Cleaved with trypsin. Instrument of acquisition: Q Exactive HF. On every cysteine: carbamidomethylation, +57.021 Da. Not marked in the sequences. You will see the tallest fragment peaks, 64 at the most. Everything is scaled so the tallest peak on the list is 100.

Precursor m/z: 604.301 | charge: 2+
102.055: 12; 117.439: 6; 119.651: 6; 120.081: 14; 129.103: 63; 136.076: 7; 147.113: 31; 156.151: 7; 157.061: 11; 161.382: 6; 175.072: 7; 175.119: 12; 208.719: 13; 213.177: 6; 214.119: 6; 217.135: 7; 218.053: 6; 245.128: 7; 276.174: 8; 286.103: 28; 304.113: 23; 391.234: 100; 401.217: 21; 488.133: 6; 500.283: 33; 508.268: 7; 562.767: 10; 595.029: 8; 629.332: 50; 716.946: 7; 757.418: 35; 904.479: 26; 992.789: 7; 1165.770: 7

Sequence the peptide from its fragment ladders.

Neutral mass 1206.587 Da (precursor m/z 604.301, 2+).

The y series is read from the C-terminus and starts from water plus a proton (19.018):
y1 175.119: +156.101 = R
y3 401.217: +226.098 = a gap consistent with E + P
y4 500.283: +99.066 = V
y5 629.332: +129.049 = E
y6 757.418: +128.086 = K
y7 904.479: +147.061 = F
Interval from the last y ion to the full peptide (MH+): 303.12 = a gap that this step does not resolve

We read the b series from the N-terminus, starting from a proton (1.007):
b2 175.072: +174.065 = a mass that would fit S + S
b3 304.113: +129.041 = E

Reading, N- to C-terminus: {174.065}EFKEV{226.098}R (unresolved stretches are given as masses).

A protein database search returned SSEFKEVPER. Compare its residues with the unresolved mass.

SS weighs 174.064, for the gap of 174.065.
PE weighs 226.095, for the gap of 226.098.
Its calculated mass is 1206.588 Da, and the precursor gives 1206.587.

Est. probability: 0.99
Explained peaks:
y_1	175.119
y_3	401.217
y_4	500.283
y_5	629.332
y_6	757.418
y_7	904.479
b_2	175.072
b_3	304.113
y_8-H2O++	508.268
b_2-H2O	157.061
b_3-H2O	286.103
Imm-E	102.055
Imm-F	120.081